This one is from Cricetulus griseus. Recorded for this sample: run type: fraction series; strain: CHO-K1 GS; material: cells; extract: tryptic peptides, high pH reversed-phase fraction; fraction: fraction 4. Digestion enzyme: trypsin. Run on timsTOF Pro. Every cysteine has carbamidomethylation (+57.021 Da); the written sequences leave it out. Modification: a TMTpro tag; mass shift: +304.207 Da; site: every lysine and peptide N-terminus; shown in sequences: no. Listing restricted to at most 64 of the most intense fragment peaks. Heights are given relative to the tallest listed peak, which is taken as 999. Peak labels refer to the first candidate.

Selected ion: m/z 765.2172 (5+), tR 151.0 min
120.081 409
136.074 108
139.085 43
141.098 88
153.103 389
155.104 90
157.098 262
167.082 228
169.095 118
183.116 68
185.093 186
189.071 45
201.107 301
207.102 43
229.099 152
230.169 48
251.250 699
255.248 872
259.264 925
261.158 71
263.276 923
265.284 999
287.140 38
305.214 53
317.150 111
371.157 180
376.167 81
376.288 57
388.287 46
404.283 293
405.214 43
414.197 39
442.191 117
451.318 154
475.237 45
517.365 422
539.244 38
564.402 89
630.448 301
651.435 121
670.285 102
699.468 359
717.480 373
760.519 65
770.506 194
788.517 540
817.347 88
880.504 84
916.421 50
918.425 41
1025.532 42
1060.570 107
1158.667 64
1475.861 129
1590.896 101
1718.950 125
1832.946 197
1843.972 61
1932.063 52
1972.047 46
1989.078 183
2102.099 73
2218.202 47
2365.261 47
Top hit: no peptide assigned
Measured neutral mass: 3821.050 Da